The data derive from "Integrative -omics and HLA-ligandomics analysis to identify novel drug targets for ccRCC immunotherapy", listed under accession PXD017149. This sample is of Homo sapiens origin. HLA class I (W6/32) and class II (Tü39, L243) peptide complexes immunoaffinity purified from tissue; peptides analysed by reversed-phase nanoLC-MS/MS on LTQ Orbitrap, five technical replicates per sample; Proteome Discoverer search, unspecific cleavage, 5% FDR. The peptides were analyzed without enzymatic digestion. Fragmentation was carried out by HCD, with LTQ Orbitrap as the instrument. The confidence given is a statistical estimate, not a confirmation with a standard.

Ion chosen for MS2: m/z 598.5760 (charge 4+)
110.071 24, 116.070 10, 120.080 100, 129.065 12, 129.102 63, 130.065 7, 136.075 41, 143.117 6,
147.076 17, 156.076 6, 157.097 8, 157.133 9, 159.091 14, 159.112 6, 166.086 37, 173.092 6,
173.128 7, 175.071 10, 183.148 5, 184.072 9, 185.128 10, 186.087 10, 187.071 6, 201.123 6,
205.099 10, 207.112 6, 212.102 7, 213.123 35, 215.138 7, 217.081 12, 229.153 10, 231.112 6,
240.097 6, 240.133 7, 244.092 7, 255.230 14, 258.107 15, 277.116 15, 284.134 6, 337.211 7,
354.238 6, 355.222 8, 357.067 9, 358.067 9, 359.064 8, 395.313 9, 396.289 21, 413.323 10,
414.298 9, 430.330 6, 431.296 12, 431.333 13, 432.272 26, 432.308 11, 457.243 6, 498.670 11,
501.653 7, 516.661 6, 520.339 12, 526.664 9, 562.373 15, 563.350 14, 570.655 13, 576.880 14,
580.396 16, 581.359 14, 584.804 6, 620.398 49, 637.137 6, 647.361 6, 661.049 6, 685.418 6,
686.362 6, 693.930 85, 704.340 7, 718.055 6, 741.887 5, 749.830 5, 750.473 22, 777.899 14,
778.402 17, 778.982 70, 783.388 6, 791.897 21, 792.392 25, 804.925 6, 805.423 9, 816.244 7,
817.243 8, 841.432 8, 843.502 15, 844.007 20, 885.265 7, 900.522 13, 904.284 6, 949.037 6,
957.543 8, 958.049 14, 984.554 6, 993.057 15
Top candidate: SSTMANNEGLFSLVARKLSRPL, confident, 99%
Mods: none; Formula: C103H175N31O32S; Error: +0.4 ppm; Explained intensity: 36%; Bond coverage: 12 of 21; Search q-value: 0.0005; Protein match: Nicotinamide N-methyltransferase (NNMT, P40261); Location: 243-264; Organism: Homo sapiens; Order not shown by the fragments: T3-M4, V14-R20, P21-L22
Matched peaks: 229.153 -> y2, 520.339 -> y9 2+, 576.880 -> y10 2+, 620.398 -> y11 2+, 693.930 -> y12 2+, 750.473 -> y13 2+, 778.982 -> y14 2+, 843.502 -> y15 2+, 900.522 -> y16 2+, 957.543 -> y17 2+, 993.057 -> y18 2+, 175.071 -> b2, 685.418 -> y12-NH3 2+, 949.037 -> y17-NH3 2+, 984.554 -> y18-NH3 2+, 258.107 -> b3-H2O, 147.076 -> a2, 120.080 -> immonium F, 844.007 -> y15 2+ isotope, 958.049 -> y17 2+ isotope